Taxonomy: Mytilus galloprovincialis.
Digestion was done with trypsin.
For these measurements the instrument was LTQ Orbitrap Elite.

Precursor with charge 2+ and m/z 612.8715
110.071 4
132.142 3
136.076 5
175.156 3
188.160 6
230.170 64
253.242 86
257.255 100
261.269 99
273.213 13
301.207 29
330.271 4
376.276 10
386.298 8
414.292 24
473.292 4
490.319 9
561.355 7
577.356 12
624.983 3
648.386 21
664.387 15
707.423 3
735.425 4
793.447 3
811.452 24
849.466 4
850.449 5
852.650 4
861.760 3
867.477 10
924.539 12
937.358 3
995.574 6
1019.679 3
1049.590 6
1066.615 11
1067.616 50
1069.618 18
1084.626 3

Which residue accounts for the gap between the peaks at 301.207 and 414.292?
The distance between the peaks is 113.085, which fits the residue mass of leucine or isoleucine (L/I), 113.084.

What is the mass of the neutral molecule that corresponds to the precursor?
Taking the proton mass 1.00728 off the m/z and then multiplying by 2 gives 1223.728 Da.

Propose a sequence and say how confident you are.
[TMT6plex]-AIYSANK[TMT6plex] - 0.99

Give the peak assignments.
376.276 = y(1) | 490.319 = y(2) | 561.355 = y(3) | 648.386 = y(4) | 811.452 = y(5) | 924.539 = y(6) | 301.207 = b(1) | 414.292 = b(2) | 577.356 = b(3) | 664.387 = b(4) | 735.425 = b(5) | 849.466 = b(6) | 473.292 = y(2)-NH3 | 793.447 = y(5)-H2O | 273.213 = a(1) | 386.298 = a(2) | 136.076 = imm Y | 230.170 = whole tag

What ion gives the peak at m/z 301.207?
m/z 301.207: b(1), the first residue (A), charge 1+.

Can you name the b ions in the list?
b1, b2, b3, b4, b5 and b6.

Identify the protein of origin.
Sortilin-related receptor (MGAL_10B015520, A0A8B6DU92), residues 987 to 993.